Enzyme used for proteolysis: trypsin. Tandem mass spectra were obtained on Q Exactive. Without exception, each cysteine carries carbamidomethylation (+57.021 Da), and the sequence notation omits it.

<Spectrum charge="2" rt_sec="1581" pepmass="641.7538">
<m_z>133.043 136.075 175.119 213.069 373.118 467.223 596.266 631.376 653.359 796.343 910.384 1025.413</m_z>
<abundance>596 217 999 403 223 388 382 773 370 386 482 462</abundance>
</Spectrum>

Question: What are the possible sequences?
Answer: CPDNAEEYER
Reliability: 0.99

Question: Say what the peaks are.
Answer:
133.043  a1
136.075  immonium Y
175.119  y1
373.118  b3
467.223  y3
596.266  y4
796.343  y6
910.384  y7
1025.413  y8

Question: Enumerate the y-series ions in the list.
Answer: y1, y3, y4, y6, y7 and y8.

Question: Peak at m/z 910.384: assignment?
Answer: The ion y7 gives the peak at m/z 910.384; it corresponds to the last 7 residues (NAEEYER), charge 1+.

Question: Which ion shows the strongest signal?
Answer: The m/z 175.119 peak is y1, meaning the last residue (R), charge 1+.

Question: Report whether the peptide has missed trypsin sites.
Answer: There are none.